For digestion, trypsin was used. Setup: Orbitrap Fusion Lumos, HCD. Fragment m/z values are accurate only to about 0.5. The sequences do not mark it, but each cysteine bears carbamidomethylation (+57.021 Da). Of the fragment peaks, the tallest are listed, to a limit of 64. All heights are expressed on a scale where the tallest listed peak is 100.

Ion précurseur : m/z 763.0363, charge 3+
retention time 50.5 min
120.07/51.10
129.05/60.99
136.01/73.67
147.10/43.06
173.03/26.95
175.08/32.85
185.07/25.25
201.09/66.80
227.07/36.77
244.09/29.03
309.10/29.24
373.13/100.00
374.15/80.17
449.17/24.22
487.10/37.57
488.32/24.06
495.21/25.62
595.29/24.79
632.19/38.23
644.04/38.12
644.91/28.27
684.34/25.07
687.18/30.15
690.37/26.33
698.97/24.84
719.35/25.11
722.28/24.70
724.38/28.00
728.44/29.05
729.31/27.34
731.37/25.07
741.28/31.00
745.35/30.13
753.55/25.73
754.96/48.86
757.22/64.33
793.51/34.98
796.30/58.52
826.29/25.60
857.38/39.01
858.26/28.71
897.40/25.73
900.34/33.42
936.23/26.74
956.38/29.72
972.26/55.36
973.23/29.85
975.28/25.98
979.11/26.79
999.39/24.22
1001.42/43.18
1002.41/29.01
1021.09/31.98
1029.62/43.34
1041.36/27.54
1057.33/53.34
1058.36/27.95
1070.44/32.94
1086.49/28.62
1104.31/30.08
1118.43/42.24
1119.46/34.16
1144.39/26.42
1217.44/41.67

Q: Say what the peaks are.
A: 129.05 = y1-H2O; 147.10 = y1; 173.03 = a2; 201.09 = b2; 495.21 = y4; 632.19 = y5; 731.37 = y6; 757.22 = prec-H2O 3+; 897.40 = b16 2+; 900.34 = b8; 936.23 = y16 2+; 975.28 = y8; 999.39 = b9; 1070.44 = b10; 1104.31 = y9; 1217.44 = y10

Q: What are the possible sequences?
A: AETNENKIVALEDEVHSTCK - confident

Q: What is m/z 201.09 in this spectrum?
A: At m/z 201.09: b2, corresponding to the first 2 residues (AE), charge 1+.